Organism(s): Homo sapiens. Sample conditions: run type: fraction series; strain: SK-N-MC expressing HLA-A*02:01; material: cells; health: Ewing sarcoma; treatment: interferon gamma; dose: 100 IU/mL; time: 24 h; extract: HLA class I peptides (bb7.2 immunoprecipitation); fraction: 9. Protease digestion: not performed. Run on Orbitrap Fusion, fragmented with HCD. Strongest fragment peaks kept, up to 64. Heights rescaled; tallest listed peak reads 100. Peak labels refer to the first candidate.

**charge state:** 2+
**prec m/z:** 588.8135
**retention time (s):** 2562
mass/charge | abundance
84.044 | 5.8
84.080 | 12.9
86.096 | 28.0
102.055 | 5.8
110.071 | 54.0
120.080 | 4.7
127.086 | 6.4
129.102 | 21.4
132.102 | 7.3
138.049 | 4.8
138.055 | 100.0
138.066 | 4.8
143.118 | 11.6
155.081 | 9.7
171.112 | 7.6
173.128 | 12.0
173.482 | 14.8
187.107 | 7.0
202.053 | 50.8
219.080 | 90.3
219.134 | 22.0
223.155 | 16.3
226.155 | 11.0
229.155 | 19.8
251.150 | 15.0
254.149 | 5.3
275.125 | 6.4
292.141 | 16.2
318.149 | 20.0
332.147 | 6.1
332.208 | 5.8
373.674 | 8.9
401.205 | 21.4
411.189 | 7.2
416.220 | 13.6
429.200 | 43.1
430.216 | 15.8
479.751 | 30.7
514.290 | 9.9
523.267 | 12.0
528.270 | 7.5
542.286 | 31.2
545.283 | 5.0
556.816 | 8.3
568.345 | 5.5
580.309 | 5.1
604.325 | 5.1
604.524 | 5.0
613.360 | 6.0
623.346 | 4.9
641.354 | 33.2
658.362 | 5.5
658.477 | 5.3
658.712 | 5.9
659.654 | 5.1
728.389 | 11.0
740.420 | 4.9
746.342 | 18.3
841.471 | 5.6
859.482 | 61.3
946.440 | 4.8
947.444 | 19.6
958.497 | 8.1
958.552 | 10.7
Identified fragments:
* 132.102 = y1
* 219.134 = y2
* 568.345 = y5
* 859.482 = y8
* 958.552 = y9
* 219.080 = b2
* 318.149 = b3
* 746.342 = b7
* 373.674 = b7^2
* 430.216 = b8^2
* 958.497 = b9
* 479.751 = b9^2
* 523.267 = b10^2
* 841.471 = y8-H2O
* 155.081 = b2-CH4SO
* 254.149 = b3-CH4SO
* 545.283 = b6-CH4SO
* 556.816 = precursor-CH4SO^2
* 292.141 = int. PGH
* 332.147 = int. GHH
* 429.200 = int. PGHH
* 542.286 = int. PGHHI
* 641.354 = int. PGHHIV
* 86.096 = imm(L/I)
* 110.071 = imm(H)
Proposed sequence: AM[Oxidation]VPGHHIVSI [confident, 99%]
Mods: oxidation on M2
Chemical formula: C52H85N15O14S
Matched intensity: 53%
Bond coverage: 7 of 10
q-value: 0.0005